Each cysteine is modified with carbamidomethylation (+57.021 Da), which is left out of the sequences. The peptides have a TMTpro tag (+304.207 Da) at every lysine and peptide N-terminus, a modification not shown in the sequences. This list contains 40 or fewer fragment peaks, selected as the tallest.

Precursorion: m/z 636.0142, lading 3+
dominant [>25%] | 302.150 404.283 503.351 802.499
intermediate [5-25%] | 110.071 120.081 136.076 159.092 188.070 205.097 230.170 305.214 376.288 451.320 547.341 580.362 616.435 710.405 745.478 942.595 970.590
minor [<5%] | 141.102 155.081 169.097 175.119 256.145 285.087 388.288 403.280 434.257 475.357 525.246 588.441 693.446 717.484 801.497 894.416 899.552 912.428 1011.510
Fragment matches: Y immonium 136.08, W immonium 159.09, intact tag 305.21, b1 434.26, y1 451.32, b2 547.34, y2 580.36, y3 693.45, b3 710.41, b5 1011.51
Shortlist:
- ELYWDAMLEK: 0.90
Modifications: only the fixed ones; Bond coverage: 7 of 9; Protein's organism: Homo sapiens; Neutral mass: 1905.021 Da; Residues the ladder does not order: W4-D5, A6-M7

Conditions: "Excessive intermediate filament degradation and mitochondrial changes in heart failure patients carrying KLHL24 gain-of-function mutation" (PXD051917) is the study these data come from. The sample was prepared from Homo sapiens. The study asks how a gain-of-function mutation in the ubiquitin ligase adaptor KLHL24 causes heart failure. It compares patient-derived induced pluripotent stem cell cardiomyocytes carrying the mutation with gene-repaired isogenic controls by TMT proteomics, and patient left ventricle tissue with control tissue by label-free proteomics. The proteins had been digested by trypsin. The spectra come from Orbitrap Exploris 480, and fragmentation was by HCD.